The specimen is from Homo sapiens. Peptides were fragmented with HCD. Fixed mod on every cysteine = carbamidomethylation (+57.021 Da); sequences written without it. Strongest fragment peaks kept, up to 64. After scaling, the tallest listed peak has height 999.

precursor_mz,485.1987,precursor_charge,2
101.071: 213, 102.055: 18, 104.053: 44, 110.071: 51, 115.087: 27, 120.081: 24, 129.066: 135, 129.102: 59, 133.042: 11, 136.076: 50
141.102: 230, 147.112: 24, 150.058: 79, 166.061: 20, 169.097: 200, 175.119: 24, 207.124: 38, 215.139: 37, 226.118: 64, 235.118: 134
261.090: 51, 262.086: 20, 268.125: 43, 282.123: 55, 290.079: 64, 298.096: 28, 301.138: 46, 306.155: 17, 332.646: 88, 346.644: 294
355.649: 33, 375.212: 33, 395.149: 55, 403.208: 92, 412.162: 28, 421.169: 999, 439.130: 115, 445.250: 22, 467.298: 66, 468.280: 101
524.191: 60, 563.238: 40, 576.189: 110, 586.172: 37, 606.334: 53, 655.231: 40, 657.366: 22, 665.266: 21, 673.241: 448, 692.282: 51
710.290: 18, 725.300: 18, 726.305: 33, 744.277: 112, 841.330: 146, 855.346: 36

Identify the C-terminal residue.
That is methionine (M).

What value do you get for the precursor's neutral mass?
968.383 Da [(m/z − 1.00728) × 2].

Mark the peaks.
ion	m/z
y1 +M	150.058
y3 +CE	439.130
y4 +H	576.189
y5 +P	673.241
y6 +A	744.277
y7 +P	841.330
y7 2+	421.169
b2 +GA	129.066
b3 +P	226.118
y2-H2O	261.090
y5-H2O	655.231
y7-H2O 2+	412.162
a2	101.071
internal AP-CO	141.102
internal AP	169.097
internal PH-CO	207.124
internal PH	235.118
internal CE-CO	262.086
internal CE	290.079
internal HC	298.096
internal APH	306.155
internal PHC	395.149
internal PAPH	403.208
internal PHCE	524.191
internal PAPHC	563.238
internal PAPHCE	692.282
immonium E	102.055
immonium M	104.053
immonium H	110.071
immonium C(cam)	133.042

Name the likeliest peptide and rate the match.
GAPAPHCEM 99%

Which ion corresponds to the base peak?
For m/z 421.169, the assignment is y7 2+: the last 7 residues (PAPHCEM), charge 2+.

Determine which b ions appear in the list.
b2 and b3.

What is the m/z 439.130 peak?
The signal at m/z 439.130 is annotated y3: the last 3 residues (CEM), charge 1+.

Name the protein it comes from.
Tapasin (TAPBP, O15533), residues 85 to 93.